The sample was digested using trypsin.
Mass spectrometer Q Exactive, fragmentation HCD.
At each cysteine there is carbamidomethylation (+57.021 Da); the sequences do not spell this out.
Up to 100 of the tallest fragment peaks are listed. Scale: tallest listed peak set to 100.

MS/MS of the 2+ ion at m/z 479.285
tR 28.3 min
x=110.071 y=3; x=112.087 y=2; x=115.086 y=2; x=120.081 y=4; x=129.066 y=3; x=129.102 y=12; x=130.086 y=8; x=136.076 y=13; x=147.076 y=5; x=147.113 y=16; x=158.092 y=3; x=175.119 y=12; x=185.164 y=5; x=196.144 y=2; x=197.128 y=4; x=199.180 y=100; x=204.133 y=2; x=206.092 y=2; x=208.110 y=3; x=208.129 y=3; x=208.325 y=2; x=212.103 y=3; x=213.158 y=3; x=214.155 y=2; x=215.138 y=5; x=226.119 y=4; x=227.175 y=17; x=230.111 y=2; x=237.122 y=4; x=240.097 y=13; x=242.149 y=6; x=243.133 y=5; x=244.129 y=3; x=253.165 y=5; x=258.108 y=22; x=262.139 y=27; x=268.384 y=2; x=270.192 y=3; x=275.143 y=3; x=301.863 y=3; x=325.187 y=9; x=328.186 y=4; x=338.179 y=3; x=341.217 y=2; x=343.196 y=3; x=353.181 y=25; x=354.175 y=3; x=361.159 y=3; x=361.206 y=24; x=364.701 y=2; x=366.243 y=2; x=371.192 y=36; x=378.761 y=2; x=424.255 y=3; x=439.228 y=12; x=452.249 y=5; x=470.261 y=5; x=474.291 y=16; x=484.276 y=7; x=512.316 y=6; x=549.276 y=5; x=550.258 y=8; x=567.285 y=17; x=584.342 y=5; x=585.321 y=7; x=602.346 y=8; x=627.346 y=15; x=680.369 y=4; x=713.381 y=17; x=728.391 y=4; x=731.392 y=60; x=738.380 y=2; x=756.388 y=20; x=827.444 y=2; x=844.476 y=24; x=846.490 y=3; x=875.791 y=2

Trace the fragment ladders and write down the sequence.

Converting the precursor at m/z 479.285 (2+) to neutral mass gives 956.555 Da.

y series, read from the C-terminus, beginning at water plus a proton (19.018):
y1 147.113: +128.095 = K
y2 262.139: +115.026 = D
y3 361.206: +99.067 = V
y4 474.291: +113.085 = L/I
y5 602.346: +128.055 = Q
y6 731.392: +129.046 = E
y7 844.476: +113.084 = L/I
From: last y ion; to: whole peptide (MH+); difference: 113.09 = L/I

b series, read from the N-terminus, beginning at a proton (1.007):
b2 227.175: +226.168 = tentatively L/I + L/I
b4 484.276: +257.101 = a gap that may be A + W, or C(+57.02) + P, or E + Q (this step gives no order)

With a calculated mass of 956.554 Da, IIEQLVDK is the matched peptide. These steps cannot tell L from I.

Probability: 0.99
Assignments: 147.113 y1+, 262.139 y2+, 361.206 y3+, 474.291 y4+, 602.346 y5+, 731.392 y6+, 844.476 y7+, 227.175 b2+, 484.276 b4+, 129.102 y1-H2O+, 130.086 y1-NH3+, 244.129 y2-H2O+, 343.196 y3-H2O+, 584.342 y5-H2O+, 585.321 y5-NH3+, 713.381 y6-H2O+, 827.444 y7-NH3+, 199.180 a2+, 185.164 internal LV-CO, 213.158 internal LV, 214.155 internal QL-CO, 215.138 internal IE-CO, 230.111 internal EQ-CO, 240.097 internal EQ-H2O, 242.149 internal QL, 243.133 internal IE, 258.108 internal EQ, 328.186 internal LVD, 341.217 internal QLV, 353.181 internal IEQ-H2O, 371.192 internal IEQ, 470.261 internal EQLV